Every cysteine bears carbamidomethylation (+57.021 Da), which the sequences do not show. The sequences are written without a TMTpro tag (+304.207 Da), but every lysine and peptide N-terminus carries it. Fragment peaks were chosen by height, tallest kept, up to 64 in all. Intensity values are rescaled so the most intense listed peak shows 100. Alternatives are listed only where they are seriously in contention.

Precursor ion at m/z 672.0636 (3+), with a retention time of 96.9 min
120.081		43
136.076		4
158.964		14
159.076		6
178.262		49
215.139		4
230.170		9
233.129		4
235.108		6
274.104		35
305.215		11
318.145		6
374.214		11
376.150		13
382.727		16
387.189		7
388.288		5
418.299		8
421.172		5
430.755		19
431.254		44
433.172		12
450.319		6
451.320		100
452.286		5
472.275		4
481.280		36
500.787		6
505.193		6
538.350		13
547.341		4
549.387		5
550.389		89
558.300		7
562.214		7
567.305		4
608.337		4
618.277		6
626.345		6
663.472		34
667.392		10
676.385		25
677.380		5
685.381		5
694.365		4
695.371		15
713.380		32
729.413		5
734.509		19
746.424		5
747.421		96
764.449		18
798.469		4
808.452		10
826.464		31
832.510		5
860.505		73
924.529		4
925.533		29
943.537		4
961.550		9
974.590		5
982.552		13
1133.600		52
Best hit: LEEAITGDFALVK - 99%
PTMs: only the fixed ones
Formula: C80[13C]14H154N16[15N]4O27
Error: +2.3 ppm
Backbone bonds with an ion: 11 of 12
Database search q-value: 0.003
Source protein: Succinyl-CoA:3-ketoacid coenzyme A transferase 1, mitochondrial (Oxct1, Q9D0K2)
Termini: one end was not made by the enzyme
Stretches of unproven order: G7-D8
Labelled peaks: 451.320 = y(1), 550.389 = y(2), 663.472 = y(3), 734.509 = y(4), 418.299 = b(1), 547.341 = b(2), 676.385 = b(3), 747.421 = b(4), 860.505 = b(5), 961.550 = b(6), 1133.600 = b(8), 729.413 = b(4)-H2O, 943.537 = b(6)-H2O, 832.510 = a(5), 159.076 = int TG, 215.139 = int IT, 274.104 = int TGD, 387.189 = int ITGD, 421.172 = int TGDF, 120.081 = Imm-F, 305.215 = cleaved tag

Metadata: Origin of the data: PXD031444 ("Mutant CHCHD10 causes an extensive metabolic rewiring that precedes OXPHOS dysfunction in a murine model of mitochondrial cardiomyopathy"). Organism of origin: Mus musculus. The sample: material: heart. Proteins were digested with trypsin. Data were collected with HCD fragmentation on Orbitrap Fusion Lumos.